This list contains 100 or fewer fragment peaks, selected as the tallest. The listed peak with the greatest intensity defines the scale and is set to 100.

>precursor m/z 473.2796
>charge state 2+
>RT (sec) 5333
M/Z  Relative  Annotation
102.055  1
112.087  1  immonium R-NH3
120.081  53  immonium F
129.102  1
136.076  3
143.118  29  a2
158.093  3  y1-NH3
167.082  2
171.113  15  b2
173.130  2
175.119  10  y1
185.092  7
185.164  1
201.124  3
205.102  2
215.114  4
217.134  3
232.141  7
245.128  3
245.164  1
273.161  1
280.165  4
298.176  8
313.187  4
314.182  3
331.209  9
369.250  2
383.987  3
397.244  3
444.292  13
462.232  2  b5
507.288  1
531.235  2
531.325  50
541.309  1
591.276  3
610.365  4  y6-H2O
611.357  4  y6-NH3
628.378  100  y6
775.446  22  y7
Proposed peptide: GLFSGIVPR
Posterior probability: 0.35
Runners-up: GLFSGLVPR, probability 0.35
I/L variants: identical fragment masses.

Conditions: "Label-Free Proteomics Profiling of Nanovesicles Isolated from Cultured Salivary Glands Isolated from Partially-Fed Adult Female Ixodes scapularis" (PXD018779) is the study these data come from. Sample source (organism): Ixodes scapularis. Experimental condition: material: salivary gland extracellular vesicles; time: partially fed adult female, 24 hours ex vivo culture; medium: L15C300 vesicle-free medium; extract: sucrose gradient vesicle fraction. Enzyme used for proteolysis: trypsin. The instrument used was Q Exactive HF.